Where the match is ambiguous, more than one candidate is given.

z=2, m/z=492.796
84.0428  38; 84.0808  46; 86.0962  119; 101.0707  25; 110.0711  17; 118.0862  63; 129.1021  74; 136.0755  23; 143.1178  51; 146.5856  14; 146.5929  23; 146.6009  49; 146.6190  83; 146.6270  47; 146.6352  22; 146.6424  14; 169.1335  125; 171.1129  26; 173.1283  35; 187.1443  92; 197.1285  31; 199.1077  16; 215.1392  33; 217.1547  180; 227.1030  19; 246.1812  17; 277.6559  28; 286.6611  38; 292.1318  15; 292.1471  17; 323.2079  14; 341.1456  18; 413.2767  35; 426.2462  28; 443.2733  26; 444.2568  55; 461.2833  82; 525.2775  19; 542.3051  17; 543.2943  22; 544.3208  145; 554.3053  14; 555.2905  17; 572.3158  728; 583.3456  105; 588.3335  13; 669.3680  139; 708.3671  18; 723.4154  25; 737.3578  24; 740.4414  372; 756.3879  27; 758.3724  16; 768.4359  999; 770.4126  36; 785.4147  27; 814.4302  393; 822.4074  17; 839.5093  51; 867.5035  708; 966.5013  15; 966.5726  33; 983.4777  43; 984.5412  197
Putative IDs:
* RLSSQPVVV (0.99)
PTMs: none; Molecular formula: C43H77N13O13; Theoretical neutral mass: 983.5764 Da; Explained intensity: 67%; Bonds covered: 5 of 8; Protein: E3 ubiquitin-protein ligase HERC2 (HERC2, O95714); Protein's organism: Homo sapiens; Measured neutral mass: 983.577 Da; Order taken from the database: R1-S4
What each peak is:
L/I immonium: 86.0962
Q immonium: 101.0707
y1+: 118.0862
int PV-CO: 169.1335
int PV: 197.1285
y2+: 217.1547
b5-H2O++: 277.6559
b5++: 286.6611
y4+: 413.2767
b4-H2O+: 426.2462
b4+: 444.2568
a5+: 544.3208
b5-H2O+: 554.3053
b5-NH3+: 555.2905
b5+: 572.3158
b6+: 669.3680
a7+: 740.4414
b7+: 768.4359
a8+: 839.5093
b8+: 867.5035

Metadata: In terms of species, the sample is from Homo sapiens. Sample details: run type: fraction series; strain: SK-N-MC expressing HLA-A*02:01; material: cells; health: Ewing sarcoma; treatment: untreated; extract: HLA class I peptides (bb7.2 immunoprecipitation); fraction: 5. These are peptides measured without any protease digest. These spectra were measured on Orbitrap Fusion.